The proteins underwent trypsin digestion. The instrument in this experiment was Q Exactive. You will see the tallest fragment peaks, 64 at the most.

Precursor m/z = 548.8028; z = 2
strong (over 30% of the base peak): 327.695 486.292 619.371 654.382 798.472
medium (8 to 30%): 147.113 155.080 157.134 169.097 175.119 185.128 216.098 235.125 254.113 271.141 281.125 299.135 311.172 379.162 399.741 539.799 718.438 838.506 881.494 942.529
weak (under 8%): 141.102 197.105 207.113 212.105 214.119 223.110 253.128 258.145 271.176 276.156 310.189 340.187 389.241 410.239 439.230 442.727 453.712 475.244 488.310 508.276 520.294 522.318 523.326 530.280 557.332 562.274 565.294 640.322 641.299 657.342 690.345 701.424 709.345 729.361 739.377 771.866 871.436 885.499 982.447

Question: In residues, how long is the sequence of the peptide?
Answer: 12 amino acid residues.

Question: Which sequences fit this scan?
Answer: {"GPGSPGGVVLEK": "almost certain"}

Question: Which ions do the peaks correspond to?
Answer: 147.113 = y1, 276.156 = y2, 389.241 = y3, 488.310 = y4, 701.424 = y7, 798.472 = y8, 399.741 = y8(2+), 885.499 = y9, 942.529 = y10, 520.294 = y11(2+), 155.080 = b2, 212.105 = b3, 299.135 = b4, 258.145 = y2-18, 281.125 = b4-18, 271.141 = a4, 539.799 = precursor-18(2+), 214.119 = int(GGV), 311.172 = int(PGGV), 410.239 = int(PGGVV), 523.326 = int(PGGVVL)